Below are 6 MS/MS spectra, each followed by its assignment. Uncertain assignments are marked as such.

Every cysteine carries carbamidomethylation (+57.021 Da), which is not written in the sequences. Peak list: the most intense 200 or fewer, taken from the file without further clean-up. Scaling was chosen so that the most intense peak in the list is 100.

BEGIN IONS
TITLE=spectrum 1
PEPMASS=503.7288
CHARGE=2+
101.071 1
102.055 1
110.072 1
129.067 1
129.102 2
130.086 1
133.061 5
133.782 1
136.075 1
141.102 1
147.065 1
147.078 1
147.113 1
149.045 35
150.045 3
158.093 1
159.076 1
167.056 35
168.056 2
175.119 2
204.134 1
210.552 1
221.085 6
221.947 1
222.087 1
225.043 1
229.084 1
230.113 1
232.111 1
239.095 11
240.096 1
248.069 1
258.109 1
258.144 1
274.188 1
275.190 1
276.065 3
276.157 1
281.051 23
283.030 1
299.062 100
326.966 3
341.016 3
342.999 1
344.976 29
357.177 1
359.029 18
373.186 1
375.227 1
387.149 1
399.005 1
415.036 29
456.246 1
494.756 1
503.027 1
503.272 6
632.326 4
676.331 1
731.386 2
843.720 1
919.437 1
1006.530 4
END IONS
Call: DCVGAEVEK (90%)
Modifications: only the fixed ones
Molecular formula: C40H67N11O17S
Protein's organism: Homo sapiens
Fragment assignments: Imm-E = 102.06, y1-H2O+ = 129.10, y1-NH3+ = 130.09, y1+ = 147.11, a2+ = 248.07, y2-H2O+ = 258.14, b2+ = 276.07, y2+ = 276.16, y3+ = 375.23, y6+ = 632.33, y7+ = 731.39

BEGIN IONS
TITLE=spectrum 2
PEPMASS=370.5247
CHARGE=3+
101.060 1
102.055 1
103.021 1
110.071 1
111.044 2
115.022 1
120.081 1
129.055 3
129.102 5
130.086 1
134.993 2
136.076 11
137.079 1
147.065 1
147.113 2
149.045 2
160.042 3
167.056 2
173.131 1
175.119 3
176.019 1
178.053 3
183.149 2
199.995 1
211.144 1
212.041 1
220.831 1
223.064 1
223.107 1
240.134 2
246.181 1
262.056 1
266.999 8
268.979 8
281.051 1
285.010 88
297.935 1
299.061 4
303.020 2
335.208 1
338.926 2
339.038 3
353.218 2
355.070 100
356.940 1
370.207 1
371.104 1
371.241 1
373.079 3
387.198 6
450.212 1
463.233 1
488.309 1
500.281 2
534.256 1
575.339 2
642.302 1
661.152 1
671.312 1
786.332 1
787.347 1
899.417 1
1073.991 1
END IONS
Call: IPLDHETER (90%)
Modifications: none
Molecular formula: C47H76N14O17
Fragment assignments: Imm-E = 102.06, Imm-H = 110.07, y1+ = 175.12, a2+ = 183.15, b2+ = 211.14, y3-H2O+ = 387.20, y7++ = 450.21, y4+ = 534.26, y5+ = 671.31, y6+ = 786.33, y7+ = 899.42

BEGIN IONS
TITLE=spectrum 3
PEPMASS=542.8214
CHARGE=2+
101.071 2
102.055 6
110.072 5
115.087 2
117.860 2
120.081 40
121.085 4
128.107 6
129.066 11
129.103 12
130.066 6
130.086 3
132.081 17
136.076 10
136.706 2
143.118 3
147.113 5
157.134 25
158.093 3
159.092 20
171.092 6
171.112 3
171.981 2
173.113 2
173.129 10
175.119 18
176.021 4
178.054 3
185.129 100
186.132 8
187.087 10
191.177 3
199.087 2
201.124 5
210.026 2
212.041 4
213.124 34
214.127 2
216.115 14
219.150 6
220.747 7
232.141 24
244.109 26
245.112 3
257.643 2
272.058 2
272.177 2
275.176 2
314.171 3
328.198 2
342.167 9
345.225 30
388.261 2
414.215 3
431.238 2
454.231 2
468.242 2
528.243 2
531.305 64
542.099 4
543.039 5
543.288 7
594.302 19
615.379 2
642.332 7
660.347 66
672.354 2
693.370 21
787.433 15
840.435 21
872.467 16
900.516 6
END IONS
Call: IAIGDNLLQK (99%)
Modifications: none
Molecular formula: C48H85N13O15
Fragment assignments: Imm-Q = 101.07, y1-H2O+ = 129.10, y1-NH3+ = 130.09, y1+ = 147.11, a2+ = 157.13, b2+ = 185.13, b2+ M+1 = 186.13, y5+ = 615.38, y7+ = 787.43, y8+ = 900.52

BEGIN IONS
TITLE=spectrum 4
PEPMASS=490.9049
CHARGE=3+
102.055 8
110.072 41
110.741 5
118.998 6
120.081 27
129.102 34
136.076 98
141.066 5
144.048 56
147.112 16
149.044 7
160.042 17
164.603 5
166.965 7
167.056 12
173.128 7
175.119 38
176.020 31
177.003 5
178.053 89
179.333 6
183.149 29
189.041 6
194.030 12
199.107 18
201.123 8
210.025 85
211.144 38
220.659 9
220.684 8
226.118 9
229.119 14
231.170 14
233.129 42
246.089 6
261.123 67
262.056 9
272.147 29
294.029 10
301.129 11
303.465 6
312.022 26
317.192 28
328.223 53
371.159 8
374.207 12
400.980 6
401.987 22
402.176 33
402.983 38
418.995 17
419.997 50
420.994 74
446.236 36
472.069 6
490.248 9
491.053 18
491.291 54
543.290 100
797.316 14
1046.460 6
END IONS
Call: TYHYYSLPEAAR (90%)
Modifications: none
Molecular formula: C68H95N17O20
Fragment assignments: Imm-E = 102.06, Imm-H = 110.07, Imm-Y = 136.08, y1+ = 175.12, y5++ = 272.15, y3+ = 317.19, b3+ = 402.18, y4+ = 446.24, y5+ = 543.29, b6-H2O+ = 797.32

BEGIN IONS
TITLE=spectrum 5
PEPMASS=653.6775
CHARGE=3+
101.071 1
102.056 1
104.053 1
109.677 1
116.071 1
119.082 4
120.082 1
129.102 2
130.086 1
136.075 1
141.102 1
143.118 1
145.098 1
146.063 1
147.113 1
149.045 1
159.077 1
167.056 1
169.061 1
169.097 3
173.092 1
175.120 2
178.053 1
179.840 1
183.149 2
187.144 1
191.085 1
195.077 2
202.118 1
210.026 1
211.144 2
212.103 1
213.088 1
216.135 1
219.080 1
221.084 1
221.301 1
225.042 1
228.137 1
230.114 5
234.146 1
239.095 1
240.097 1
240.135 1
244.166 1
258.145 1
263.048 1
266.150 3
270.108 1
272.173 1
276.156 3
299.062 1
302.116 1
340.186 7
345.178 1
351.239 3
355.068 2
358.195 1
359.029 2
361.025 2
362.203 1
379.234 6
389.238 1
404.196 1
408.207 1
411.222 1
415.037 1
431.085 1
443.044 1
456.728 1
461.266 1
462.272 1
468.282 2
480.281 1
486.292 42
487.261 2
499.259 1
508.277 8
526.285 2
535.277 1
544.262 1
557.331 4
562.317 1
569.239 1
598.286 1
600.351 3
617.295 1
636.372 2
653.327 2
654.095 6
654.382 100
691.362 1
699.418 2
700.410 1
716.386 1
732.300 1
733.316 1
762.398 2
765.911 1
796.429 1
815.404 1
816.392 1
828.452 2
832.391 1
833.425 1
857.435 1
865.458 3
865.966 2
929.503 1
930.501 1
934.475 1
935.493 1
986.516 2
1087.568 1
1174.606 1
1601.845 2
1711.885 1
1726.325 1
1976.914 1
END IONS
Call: TQQATREPLTAAETVQSK (99%)
Modifications: none
Molecular formula: C81H139N25O31
Fragment assignments: Imm-Q = 101.07, Imm-E = 102.06, y1-H2O+ = 129.10, y1-NH3+ = 130.09, y1+ = 147.11, y3-NH3++ = 173.09, a2+ = 202.12, b2-H2O+ = 212.10, b2-NH3+ = 213.09, y2-H2O+ = 216.14, b2+ = 230.11, y2+ = 234.15, y3-NH3+ = 345.18, y3+ = 362.20, b7++ = 408.21, b8++ = 456.73, y4+ = 461.27, y5+ = 562.32, y6+ = 691.36, y7+ = 762.40, y14++ = 765.91, b7+ = 815.40, y8+ = 833.43, y16++ = 865.46, y16++ M+1 = 865.97, y9+ = 934.48, y15+ = 1601.85, y16-H2O+ = 1711.89

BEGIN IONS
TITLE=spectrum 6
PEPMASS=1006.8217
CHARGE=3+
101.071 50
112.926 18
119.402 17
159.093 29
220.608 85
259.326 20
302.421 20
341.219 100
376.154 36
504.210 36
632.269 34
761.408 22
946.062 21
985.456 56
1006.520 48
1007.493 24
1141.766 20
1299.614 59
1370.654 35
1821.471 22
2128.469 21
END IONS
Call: LVQLYGSGQPYDQQAAGGSLTYAEMATAK (60%); alternatively something else (40%)
Fragment assignments: Imm-Q = 101.07, b3+ = 341.22, b7+ = 761.41, y9+ = 985.46, y13+ = 1299.61, y14+ = 1370.65

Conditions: enzyme=trypsin. Instrument | Orbitrap Fusion. Note that fragments of known charge are reported as if singly charged.